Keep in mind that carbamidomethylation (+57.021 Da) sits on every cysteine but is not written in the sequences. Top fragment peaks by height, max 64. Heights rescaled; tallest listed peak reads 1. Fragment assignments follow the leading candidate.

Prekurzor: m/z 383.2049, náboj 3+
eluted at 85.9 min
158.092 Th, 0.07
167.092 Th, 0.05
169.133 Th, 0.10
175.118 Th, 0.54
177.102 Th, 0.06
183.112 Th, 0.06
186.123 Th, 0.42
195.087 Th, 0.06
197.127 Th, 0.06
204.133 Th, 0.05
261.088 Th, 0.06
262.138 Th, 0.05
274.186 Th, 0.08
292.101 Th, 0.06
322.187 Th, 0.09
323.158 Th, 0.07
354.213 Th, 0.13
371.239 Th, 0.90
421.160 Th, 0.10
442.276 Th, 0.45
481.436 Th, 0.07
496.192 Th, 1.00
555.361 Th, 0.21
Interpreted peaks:
- 175.12: y1
- 274.19: y2
- 371.24: y3
- 186.12: y3^2+
- 442.28: y4
- 555.36: y5
- 496.19: b4
- 158.09: y1-17
- 354.21: y3-17
- 421.16: b3-18
- 169.13: PV-28 internal
- 197.13: PV internal
Top hit: HWDGPLAPVR - very high, 99%
PTMs: none
Theoretical neutral mass: 1146.5934 Da
Cleavages seen: 6 of 9
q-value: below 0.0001
Taxon: Pseudomonas aeruginosa
Neutral mass: 1146.593 Da

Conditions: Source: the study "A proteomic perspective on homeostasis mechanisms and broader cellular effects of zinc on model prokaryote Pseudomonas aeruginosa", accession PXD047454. Source species: Pseudomonas aeruginosa PAO1. Sample conditions: material: cells; medium: M9 minimal medium; time: 16 h (mid-log phase). The digest was prepared with trypsin. Measured on Q Exactive.